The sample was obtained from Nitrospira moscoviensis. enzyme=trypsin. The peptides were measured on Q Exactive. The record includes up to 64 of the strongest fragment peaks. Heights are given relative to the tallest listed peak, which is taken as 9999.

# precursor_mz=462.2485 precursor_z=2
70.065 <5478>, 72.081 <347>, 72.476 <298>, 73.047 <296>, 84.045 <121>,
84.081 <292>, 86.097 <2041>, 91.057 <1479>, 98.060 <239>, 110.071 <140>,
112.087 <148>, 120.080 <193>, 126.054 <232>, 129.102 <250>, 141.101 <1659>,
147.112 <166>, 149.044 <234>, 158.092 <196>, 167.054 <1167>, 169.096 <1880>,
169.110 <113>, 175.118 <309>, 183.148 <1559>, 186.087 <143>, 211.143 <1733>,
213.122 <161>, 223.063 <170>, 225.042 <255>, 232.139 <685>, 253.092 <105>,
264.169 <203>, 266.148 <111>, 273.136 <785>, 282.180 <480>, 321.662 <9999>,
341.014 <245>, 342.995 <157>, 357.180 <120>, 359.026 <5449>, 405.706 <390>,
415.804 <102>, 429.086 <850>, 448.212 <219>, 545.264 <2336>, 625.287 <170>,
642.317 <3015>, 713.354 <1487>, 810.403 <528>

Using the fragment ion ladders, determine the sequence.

Precursor at m/z 462.2485 and 2+, hence neutral mass 922.482 Da.

Stepping through the y ions from the C-terminus, beginning from water plus a proton (19.018):
y1 175.118: +156.100 = R
y2 232.139: +57.021 = G
y4 448.212: +216.073 = possibly D + T, or E + S
y5 545.264: +97.052 = P
y6 642.317: +97.053 = P
y7 713.354: +71.037 = A
y8 810.403: +97.049 = P
Difference between MH+ and the last y ion: 113.09 = L/I

From a start of one proton (1.007), the b ions read from the N-terminal end:
b2 211.143: +210.136 = possibly L/I + P
b3 282.180: +71.037 = A

Result: LPAPP<gap 216.073>GR, incomplete where a mass is shown. Mass does not tell L from I, so L stands for either.

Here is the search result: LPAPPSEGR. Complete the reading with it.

The gap of 216.073 is SE, calculated 216.075.
The whole peptide comes to 922.487 Da, against 922.482 measured.

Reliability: very strong
Ions assigned: y(1) at 175.118; y(2) at 232.139; y(4) at 448.212; y(5) at 545.264; y(5)^2+ at 273.136; y(6) at 642.317; y(6)^2+ at 321.662; y(7) at 713.354; y(7)^2+ at 357.180; y(8) at 810.403; y(8)^2+ at 405.706; b(2) at 211.143; b(3) at 282.180; y(1)-NH3 at 158.092; y(6)-NH3 at 625.287; b(3)-H2O at 264.169; a(2) at 183.148; internal-PA-CO at 141.101; internal-PA at 169.096; internal-PAP at 266.148; Imm-P at 70.065; Imm-E-H2O at 84.045; Imm-L/I at 86.097; Imm-R-NH3 at 112.087